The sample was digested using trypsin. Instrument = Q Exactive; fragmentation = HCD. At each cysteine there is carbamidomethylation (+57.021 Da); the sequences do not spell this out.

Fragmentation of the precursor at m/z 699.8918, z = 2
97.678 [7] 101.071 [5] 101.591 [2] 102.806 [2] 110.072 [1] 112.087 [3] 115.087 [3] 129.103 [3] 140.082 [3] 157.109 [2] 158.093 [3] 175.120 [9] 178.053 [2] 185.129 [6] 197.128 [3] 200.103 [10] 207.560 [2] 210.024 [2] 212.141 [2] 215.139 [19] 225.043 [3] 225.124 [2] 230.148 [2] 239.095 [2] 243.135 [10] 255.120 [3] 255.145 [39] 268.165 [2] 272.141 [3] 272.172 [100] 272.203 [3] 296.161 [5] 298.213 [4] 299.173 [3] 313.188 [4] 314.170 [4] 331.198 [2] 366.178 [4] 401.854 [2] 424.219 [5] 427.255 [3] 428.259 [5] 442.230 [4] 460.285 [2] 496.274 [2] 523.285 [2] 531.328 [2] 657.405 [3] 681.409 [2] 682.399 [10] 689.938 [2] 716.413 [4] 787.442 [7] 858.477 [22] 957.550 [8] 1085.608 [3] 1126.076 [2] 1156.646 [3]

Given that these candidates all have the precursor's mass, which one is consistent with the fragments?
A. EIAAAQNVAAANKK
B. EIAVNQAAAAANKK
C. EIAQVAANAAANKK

C. The b and y ions that match come to 6 for A, 6 for B and 11 for C.

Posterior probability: 99%
Fragment matches:
Imm-Q: 101.07
y1-18: 129.10
a2: 215.14
b2-18: 225.12
b2: 243.14
b3-18: 296.16
AQV internal: 299.17
IAQ internal: 313.19
b3: 314.17
b4-18: 424.22
b4: 442.23
y4: 460.29
b5-18: 523.29
y5: 531.33
y7: 716.41
y8: 787.44
y9: 858.48
y10: 957.55
y11: 1085.61
y12: 1156.65